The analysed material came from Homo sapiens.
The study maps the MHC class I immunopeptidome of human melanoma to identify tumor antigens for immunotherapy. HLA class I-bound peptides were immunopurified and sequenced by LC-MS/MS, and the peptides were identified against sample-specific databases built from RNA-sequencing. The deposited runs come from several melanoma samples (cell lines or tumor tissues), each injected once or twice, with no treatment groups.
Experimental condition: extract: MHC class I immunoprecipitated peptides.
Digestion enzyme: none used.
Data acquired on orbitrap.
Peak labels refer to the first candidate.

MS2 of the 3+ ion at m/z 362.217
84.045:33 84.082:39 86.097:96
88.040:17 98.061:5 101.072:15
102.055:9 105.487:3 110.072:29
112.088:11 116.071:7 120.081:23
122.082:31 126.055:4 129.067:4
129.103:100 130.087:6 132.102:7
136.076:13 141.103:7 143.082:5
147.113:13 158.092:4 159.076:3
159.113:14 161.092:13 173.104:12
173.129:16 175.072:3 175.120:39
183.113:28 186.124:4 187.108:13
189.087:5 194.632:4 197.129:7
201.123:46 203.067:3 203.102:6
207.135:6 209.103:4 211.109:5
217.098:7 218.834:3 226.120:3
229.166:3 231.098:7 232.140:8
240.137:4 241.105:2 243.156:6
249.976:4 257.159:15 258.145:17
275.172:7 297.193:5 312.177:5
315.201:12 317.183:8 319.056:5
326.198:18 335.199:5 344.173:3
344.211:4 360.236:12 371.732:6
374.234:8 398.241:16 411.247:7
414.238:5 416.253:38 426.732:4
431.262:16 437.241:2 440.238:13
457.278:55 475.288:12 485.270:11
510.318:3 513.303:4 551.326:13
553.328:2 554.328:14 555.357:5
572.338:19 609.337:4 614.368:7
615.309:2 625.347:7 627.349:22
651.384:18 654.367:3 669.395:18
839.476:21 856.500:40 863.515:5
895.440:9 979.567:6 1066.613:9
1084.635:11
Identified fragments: [(147.113, "y1"), (275.172, "y2"), (374.234, "y3"), (475.288, "y4"), (572.338, "y5"), (669.395, "y6"), (335.199, "y6²⁺"), (189.087, "b2"), (317.183, "b3"), (416.253, "b4"), (513.303, "b5"), (257.159, "b5²⁺"), (129.103, "y1-H2O"), (130.087, "y1-NH3"), (258.145, "y2-NH3"), (457.278, "y4-H2O"), (554.328, "y5-H2O"), (651.384, "y6-H2O"), (326.198, "y6-H2O²⁺"), (398.241, "b4-H2O"), (161.092, "a2"), (1084.635, "precursor"), (297.193, "int. SKV-H2O"), (315.201, "int. SKV"), (84.045, "immonium Q-NH3"), (84.082, "immonium K-NH3"), (101.072, "immonium Q")]
Leading candidate: TSKVPPTVQK, secure
PTMs: none | Calculated mass: 1083.6288 Da | Protein match: Complement decay-accelerating factor (CD55, P08174) | Position in protein: 289-298 | Precursor neutral mass: 1083.629 Da